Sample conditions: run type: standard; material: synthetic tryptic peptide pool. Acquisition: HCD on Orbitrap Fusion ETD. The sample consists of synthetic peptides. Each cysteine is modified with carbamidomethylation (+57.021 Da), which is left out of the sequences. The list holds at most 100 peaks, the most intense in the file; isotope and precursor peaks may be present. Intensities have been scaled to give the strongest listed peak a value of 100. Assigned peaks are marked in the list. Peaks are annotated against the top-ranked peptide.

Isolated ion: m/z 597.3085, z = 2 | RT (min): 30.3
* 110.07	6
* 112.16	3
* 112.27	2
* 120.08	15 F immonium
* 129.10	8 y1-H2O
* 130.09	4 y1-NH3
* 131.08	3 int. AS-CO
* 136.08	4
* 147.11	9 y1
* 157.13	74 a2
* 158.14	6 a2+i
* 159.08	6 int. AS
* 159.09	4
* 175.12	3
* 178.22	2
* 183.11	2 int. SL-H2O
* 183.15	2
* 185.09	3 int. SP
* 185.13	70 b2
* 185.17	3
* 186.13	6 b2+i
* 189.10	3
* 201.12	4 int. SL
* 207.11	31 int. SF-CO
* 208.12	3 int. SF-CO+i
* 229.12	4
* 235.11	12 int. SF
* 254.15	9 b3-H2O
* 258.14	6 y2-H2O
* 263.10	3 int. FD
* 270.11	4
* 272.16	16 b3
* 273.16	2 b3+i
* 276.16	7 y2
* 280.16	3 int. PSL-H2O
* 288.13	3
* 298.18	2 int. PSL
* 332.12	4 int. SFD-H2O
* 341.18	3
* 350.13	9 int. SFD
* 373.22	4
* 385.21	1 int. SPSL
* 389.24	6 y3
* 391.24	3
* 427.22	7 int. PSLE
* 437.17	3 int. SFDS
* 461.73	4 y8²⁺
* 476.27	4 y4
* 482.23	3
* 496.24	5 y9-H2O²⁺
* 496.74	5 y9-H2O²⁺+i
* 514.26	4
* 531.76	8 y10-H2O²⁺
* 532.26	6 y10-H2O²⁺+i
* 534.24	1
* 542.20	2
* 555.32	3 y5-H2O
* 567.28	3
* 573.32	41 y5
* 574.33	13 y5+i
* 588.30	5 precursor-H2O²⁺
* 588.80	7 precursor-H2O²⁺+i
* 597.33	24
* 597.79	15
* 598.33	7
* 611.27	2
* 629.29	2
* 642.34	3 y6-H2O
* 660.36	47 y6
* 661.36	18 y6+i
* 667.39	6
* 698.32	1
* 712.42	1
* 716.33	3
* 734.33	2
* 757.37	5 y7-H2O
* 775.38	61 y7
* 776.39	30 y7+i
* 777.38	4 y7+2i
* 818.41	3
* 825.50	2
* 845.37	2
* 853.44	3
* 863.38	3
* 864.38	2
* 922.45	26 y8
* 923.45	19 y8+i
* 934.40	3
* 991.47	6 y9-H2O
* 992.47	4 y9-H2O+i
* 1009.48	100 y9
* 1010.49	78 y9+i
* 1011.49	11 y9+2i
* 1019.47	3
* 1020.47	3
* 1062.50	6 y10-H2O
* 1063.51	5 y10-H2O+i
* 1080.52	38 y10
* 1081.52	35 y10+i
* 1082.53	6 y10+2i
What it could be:
- IASFDSPSLEK, 99%
Modifications: none
Molecular formula: C53H84N12O19
Calculated mass: 1192.5976 Da
Mass error: +4.1 ppm